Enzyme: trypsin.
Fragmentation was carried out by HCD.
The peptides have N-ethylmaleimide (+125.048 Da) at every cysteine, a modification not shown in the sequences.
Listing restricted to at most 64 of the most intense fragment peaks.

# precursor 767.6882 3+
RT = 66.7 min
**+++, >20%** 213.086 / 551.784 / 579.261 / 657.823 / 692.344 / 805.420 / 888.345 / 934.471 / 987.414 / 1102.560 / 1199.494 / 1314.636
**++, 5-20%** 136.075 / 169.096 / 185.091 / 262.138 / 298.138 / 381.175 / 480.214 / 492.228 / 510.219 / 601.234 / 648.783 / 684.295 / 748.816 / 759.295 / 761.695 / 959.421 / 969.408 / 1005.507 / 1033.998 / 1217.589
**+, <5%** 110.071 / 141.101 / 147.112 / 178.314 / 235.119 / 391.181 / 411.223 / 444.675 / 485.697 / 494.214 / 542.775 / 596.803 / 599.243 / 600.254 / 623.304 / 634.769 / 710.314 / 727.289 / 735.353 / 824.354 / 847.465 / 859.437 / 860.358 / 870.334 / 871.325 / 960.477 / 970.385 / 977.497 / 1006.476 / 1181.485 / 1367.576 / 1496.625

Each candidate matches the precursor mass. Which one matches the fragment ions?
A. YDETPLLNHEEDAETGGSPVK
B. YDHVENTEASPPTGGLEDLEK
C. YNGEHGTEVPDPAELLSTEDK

YNGEHGTEVPDPAELLSTEDK, candidate C. Matched b and y ions stand at 2 for A, 1 for B and 26 for C.

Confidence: very strong, 99%
What each peak is: immonium H = 110.07; immonium Y = 136.08; int(PA-CO) = 141.10; y1+ = 147.11; int(PA) = 169.10; int(PD-CO) = 185.09; int(PD) = 213.09; y2+ = 262.14; int(PAE) = 298.14; int(PDPA) = 381.18; y3+ = 391.18; int(PAEL) = 411.22; b8++ = 444.68; b9-NH3++ = 485.70; y4+ = 492.23; b9++ = 494.21; int(PDPAE) = 510.22; y10-H2O++ = 542.78; y10++ = 551.78; y5+ = 579.26; b11++ = 600.25; b5+ = 601.23; int(PDPAEL) = 623.30; b12++ = 648.78; y12++ = 657.82; b13++ = 684.30; y6+ = 692.34; b14++ = 748.82; y7+ = 805.42; b8-H2O+ = 870.33; b8-NH3+ = 871.33; b8+ = 888.35; y8+ = 934.47; a9+ = 959.42; b9-H2O+ = 969.41; b9-NH3+ = 970.39; b9+ = 987.41; y9+ = 1005.51; y10+ = 1102.56; b11-H2O+ = 1181.49; b11+ = 1199.49; y11+ = 1217.59; y12+ = 1314.64; b13+ = 1367.58; b14+ = 1496.63